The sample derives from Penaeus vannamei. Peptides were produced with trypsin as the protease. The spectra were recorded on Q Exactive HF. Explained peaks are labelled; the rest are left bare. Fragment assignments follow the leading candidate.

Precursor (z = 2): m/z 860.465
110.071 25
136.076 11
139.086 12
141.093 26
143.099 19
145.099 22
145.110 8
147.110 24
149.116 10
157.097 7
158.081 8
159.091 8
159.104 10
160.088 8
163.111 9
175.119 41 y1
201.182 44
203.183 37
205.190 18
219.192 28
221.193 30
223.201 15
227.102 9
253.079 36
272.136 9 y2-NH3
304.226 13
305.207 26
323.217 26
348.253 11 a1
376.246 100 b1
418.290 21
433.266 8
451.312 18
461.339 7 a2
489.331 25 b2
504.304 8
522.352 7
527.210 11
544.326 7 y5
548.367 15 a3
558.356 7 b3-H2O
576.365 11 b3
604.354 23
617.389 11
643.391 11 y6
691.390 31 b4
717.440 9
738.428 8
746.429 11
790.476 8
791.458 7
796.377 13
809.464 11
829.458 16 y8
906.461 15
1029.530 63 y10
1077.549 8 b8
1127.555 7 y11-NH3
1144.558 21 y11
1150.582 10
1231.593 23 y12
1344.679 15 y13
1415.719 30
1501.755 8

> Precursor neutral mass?
Evaluating 2 × (m/z − 1.00728) gives 1718.915 Da.

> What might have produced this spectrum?
(+304.21)-ALSN(+0.98)AEGEVAALNR, 99%

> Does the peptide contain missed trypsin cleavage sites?
There are none.